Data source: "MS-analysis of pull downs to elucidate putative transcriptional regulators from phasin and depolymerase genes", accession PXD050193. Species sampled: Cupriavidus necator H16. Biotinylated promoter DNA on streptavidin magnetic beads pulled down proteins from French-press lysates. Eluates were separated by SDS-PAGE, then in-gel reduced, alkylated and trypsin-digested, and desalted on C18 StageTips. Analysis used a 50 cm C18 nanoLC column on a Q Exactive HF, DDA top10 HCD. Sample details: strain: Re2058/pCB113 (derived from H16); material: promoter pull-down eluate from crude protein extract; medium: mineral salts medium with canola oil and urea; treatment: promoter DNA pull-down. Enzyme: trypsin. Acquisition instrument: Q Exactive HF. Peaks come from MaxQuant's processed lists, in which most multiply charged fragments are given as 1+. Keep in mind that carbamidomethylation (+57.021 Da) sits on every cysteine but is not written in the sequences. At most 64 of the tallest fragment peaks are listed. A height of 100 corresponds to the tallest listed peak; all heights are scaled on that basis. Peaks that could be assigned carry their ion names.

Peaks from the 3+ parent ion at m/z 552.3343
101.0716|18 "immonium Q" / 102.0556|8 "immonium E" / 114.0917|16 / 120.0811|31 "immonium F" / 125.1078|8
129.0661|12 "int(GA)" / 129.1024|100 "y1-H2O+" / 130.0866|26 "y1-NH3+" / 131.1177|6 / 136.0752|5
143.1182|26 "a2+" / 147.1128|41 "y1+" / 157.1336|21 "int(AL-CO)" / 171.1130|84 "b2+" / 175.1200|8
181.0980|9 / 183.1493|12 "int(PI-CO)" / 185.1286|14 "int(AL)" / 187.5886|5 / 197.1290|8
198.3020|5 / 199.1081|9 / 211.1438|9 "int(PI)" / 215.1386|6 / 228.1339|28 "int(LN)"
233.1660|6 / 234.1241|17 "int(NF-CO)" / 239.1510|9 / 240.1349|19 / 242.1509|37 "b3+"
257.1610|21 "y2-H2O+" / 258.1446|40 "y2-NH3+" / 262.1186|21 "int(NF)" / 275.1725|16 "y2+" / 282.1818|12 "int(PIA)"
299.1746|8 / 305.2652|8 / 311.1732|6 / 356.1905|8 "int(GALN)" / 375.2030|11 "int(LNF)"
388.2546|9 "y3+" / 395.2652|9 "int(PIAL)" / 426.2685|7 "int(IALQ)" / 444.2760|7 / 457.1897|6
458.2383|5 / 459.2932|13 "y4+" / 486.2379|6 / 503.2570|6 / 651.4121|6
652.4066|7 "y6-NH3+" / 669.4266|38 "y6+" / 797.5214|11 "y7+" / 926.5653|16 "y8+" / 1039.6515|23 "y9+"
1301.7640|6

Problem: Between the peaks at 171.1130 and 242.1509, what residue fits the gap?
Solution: Between the peaks lies a gap of 71.0379, matching alanine (A), for which the residue mass is 71.0371.

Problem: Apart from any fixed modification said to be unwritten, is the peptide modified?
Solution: Modifications to report: none.

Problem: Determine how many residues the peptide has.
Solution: Peptide length = 15 residues.

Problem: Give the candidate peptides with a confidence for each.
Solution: IGALNFLEKPIALQK, probability 0.99